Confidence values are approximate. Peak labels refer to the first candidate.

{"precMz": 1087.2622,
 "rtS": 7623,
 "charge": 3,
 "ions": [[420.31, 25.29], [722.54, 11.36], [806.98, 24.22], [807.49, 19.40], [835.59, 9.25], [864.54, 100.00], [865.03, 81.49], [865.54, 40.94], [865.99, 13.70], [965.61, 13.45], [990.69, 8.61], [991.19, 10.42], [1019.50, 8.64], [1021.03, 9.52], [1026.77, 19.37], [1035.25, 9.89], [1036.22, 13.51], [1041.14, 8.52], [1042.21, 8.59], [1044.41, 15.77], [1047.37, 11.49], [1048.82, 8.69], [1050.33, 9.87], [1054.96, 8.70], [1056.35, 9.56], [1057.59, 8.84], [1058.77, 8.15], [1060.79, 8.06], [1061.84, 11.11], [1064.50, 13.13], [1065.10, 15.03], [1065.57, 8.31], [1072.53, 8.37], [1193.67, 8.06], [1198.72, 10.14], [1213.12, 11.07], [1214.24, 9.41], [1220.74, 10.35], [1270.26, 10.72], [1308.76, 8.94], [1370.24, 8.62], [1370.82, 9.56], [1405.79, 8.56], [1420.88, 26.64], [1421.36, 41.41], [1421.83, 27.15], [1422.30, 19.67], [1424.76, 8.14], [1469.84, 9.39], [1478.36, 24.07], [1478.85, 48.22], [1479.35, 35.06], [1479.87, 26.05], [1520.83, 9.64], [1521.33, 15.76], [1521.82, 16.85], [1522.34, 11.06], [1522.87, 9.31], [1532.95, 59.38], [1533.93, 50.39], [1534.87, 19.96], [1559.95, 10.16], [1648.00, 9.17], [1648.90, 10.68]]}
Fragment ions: y_4 = 722.54, y_5 +L = 835.59, y_9 = 1220.74, y_12 +PSQ = 1532.95, y_13 +D = 1648.00, y_21^2+ = 1420.88, b_1 +[+304.2054]-N[+0.9840] = 420.31, b_9^2+ = 806.98, b_10^2+ +D = 864.54, b_17^2+ = 1213.12, y_12 M+1 = 1533.93, y_13 M+1 = 1648.90
Peptide matches:
- [+304.2054]-N[+0.9840]GFIQSLK[+304.2054]DDPSQSANLLAEAK[+304.2054], 0.60
- [+304.2054]-NGFIQ[+0.9840]SLK[+304.2054]DDPSQSANLLAEAK[+304.2054], 0.05
Observed mass: 3258.765 Da

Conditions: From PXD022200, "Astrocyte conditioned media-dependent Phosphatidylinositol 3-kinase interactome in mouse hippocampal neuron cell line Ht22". Sample source (organism): Mus musculus. The sample was digested using trypsin. MS/MS on Orbitrap Fusion, fragmentation by CID. Fragment tolerance: 0.5 m/z.